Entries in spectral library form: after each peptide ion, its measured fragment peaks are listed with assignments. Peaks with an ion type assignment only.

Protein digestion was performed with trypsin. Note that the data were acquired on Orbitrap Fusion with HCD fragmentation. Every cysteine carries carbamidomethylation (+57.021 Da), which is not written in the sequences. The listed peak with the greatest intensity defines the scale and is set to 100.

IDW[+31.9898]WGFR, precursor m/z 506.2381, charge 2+
120.081, 20 (imm(F))
158.092, 5 (y1-17)
159.091, 6 (imm(W))
175.119, 22 (y1)
201.123, 25 (a2)
229.118, 18 (b2)
322.188, 8 (y2)
334.103, 4 (internal DW[+31.9898])
379.208, 38 (y3)
447.188, 8 (b3)
565.288, 36 (y4)
766.332, 21 (y5-17)
783.357, 36 (y5)
880.374, 5 (y6-18)
898.383, 100 (y6)
Confidence in the match: good

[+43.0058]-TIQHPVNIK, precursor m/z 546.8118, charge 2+
129.102, 35 (y1-18)
130.086, 23 (y1-17)
145.061, 9 (b1)
147.113, 43 (y1)
240.134, 34 (b2-18)
242.150, 23 (internal IQ)
258.145, 9 (b2)
260.197, 22 (y2)
311.171, 16 (internal PVN)
354.213, 25 (y6(2+))
374.238, 14 (y3)
386.203, 6 (b3)
409.728, 24 (y7-17(2+))
418.243, 9 (y7(2+))
424.254, 10 (internal PVNI)
473.310, 10 (y4)
474.784, 17 (y8(2+))
523.263, 14 (b4)
538.300, 15 (precursor-17(2+))
570.360, 100 (y5)
707.420, 45 (y6)
719.382, 7 (b6)
818.457, 18 (y7-17)
833.423, 18 (b7)
835.478, 14 (y7)
Confidence in the match: good